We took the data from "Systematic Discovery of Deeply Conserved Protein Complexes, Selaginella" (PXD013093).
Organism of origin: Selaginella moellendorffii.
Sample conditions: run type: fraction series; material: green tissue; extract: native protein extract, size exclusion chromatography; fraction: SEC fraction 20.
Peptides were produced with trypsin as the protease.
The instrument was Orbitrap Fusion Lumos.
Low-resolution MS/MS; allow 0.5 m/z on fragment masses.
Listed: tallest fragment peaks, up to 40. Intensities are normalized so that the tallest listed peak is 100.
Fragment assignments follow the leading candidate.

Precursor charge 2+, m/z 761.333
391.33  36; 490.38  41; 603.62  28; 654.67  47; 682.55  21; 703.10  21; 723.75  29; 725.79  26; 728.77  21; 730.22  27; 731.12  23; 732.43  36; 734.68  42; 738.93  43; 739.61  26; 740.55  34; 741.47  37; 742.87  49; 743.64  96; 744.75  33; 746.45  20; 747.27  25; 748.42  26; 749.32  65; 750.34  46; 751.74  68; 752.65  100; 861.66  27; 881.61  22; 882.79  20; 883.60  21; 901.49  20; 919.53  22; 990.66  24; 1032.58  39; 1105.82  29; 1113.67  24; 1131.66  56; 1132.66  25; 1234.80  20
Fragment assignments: y3 +DTR 391.33 | y4 +V 490.38 | y5 +I 603.62 | y6 +E 732.43 | y7 +E 861.66 | y8 +E 990.66 | y9 +D 1105.82 | y10 +E 1234.80 | y11(2+) +E 682.55 | b8 919.53 | b9 +I 1032.58 | b10 +V 1131.66 | b8-H2O 901.49 | b10-H2O 1113.67 | precursor-H2O(2+) 752.65 | b10 iso1 1132.66
Interpretation: GTEEDEEEIVDTR, 99%
Modifications: none | Formula: C60H96N16O30 | Calculated mass: 1520.6478 Da | Matched intensity: 39% | Bonds covered: 9 of 12 | Protein match: U2A'/phosphoprotein 32 family A C-terminal domain-containing protein (SELMODRAFT_442226, D8RRU8) | Position in protein: 456-468 | Species: Selaginella moellendorffii